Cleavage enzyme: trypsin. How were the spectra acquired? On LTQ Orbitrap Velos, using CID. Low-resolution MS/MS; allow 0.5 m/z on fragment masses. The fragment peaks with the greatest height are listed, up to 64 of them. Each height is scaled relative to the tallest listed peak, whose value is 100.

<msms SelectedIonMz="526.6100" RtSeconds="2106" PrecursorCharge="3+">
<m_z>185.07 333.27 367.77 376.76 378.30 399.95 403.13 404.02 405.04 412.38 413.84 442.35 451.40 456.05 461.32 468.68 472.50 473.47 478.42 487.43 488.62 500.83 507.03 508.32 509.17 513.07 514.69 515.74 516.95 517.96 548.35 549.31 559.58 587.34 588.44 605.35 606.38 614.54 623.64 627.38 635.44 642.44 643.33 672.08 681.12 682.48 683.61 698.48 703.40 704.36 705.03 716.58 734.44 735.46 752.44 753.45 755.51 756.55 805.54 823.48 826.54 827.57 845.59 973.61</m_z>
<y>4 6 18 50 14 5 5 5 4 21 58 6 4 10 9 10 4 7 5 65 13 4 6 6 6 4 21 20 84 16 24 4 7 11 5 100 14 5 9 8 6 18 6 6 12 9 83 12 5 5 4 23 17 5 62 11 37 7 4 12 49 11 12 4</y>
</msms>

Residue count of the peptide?
15 amino acid residues.

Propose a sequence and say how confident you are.
* KIAEAEIAFGSQDAK (secure)

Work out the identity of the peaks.
| m/z | ion |
|---|---|
| 333.27 | y3 |
| 367.77 | y7-H2O 2+ |
| 376.76 | y7 2+ |
| 378.30 | b7 2+ |
| 412.38 | y8 2+ |
| 413.84 | b8 2+ |
| 442.35 | b4 |
| 461.32 | y4 |
| 468.68 | y9 2+ |
| 487.43 | b9 2+ |
| 548.35 | y5 |
| 549.31 | y5 M+1 |
| 559.58 | b11 2+ |
| 587.34 | y6-H2O |
| 588.44 | y6-H2O M+1 |
| 605.35 | y6 |
| 606.38 | y6 M+1 |
| 623.64 | b12 2+ |
| 642.44 | b6 |
| 643.33 | b6 M+1 |
| 681.12 | b13 2+ |
| 716.58 | b14 2+ or y14-H2O 2+ |
| 734.44 | y7-H2O |
| 735.46 | y7-H2O M+1 |
| 752.44 | y7 |
| 753.45 | y7 M+1 |
| 755.51 | b7 |
| 756.55 | b7 M+1 |
| 823.48 | y8 |
| 826.54 | b8 |
| 827.57 | b8 M+1 |
| 973.61 | b9 |